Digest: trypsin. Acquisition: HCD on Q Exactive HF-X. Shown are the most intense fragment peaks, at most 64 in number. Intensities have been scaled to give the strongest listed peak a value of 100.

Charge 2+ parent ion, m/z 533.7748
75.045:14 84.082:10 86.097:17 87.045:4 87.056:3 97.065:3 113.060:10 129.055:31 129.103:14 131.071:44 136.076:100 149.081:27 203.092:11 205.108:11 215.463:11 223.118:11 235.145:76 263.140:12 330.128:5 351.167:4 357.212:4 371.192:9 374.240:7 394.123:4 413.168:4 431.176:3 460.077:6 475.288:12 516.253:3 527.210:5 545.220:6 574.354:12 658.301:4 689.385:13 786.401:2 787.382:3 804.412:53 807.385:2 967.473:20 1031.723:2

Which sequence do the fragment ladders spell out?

The neutral mass is 1065.535 Da for the 2+ precursor at m/z 533.7748.

The y series is read from the C-terminus and starts from water plus a proton (19.018):
y? 374.240: +355.222 = an open gap
y? 475.288: +101.048 = T
y? 574.354: +99.066 = V
y? 689.385: +115.031 = D
y? 804.412: +115.027 = D
y? 967.473: +163.061 = Y
Gap between the last y ion and the whole peptide (MH+): 99.07 = V

So far the sequence reads VYDDVT[355.222 Da], with masses in place of the unread parts.

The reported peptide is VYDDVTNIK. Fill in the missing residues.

355.222 Da is NIK, whose residues add up to 355.222.
Peptide mass: 1065.534 Da (calculated).

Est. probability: 99%
Matched peaks:
136.076 imm Y
235.145 a2
804.412 y7
967.473 y8
86.097 imm L/I
129.103 y1-H2O
689.385 y6
263.140 b2
574.354 y5
475.288 y4
84.082 imm K-NH3
374.240 y3
330.128 DDV internal
357.212 y3-NH3
394.123 YDD internal
87.056 imm N
431.176 DDVT internal
787.382 y7-NH3
786.401 y7-H2O